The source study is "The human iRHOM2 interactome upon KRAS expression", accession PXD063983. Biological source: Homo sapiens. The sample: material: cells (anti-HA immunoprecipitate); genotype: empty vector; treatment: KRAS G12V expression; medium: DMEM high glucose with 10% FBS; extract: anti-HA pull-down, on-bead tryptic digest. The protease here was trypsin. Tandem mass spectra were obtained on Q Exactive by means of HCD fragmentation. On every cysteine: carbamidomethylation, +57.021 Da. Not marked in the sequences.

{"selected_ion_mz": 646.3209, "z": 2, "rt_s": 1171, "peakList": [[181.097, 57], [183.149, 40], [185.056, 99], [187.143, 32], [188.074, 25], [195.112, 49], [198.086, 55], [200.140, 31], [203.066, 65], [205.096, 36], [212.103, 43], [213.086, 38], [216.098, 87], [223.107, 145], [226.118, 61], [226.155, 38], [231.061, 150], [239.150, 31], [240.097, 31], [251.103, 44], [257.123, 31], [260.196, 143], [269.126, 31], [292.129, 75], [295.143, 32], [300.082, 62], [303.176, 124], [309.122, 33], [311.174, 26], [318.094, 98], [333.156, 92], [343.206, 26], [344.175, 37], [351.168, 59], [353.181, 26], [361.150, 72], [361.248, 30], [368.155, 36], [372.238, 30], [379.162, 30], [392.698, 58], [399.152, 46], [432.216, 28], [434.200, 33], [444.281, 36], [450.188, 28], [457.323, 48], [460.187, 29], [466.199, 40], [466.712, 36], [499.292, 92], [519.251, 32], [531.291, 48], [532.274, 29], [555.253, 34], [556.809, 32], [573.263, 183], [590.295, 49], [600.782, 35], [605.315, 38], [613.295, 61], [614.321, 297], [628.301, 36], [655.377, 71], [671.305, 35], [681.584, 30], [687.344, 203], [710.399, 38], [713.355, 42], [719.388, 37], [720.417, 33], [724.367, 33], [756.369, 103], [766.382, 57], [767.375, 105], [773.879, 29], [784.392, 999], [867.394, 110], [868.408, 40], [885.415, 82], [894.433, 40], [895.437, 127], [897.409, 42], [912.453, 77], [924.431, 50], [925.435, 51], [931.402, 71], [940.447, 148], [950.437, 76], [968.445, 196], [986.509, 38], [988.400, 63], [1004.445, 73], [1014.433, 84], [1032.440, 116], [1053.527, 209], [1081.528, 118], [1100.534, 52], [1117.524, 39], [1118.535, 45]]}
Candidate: DDSVRPNM[Oxidation]TLK
Reliability: 0.95
Chemical formula: C52H90N16O20S
Matched intensity: 30%
Bonds covered: 5 of 10
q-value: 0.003
Organism: Homo sapiens
Measured neutral mass: 1290.627 Da
Order not fixed by the main ion series: V4-R5, P6-M8, L10-K11
What each peak is:
203.066 → a2+
231.061 → b2+
260.196 → y2+
300.082 → b3-H2O+
318.094 → b3+
361.248 → y3+
399.152 → b4-H2O+
444.281 → y4-CH4SO+
466.199 → b8++
499.292 → y9-CH4SO++
531.291 → y9++
555.253 → b5-H2O+
573.263 → b5+
614.321 → precursor-CH4SO++
655.377 → y6-CH4SO+
719.388 → y6+
867.394 → b8-CH4SO+
931.402 → b8+
968.445 → b9-CH4SO+
1004.445 → a9+
1014.433 → b9-H2O+
1032.440 → b9+
1081.528 → b10-CH4SO+
Further peaks fit a co-eluting peptide: GASYQPPASEQR/2 at m/z 645.81, with b3+ 216.098, y2+ 303.176, b4+ 379.162, y4+ 519.251, y6+ 687.344, y7+ 784.392, y8+ 912.453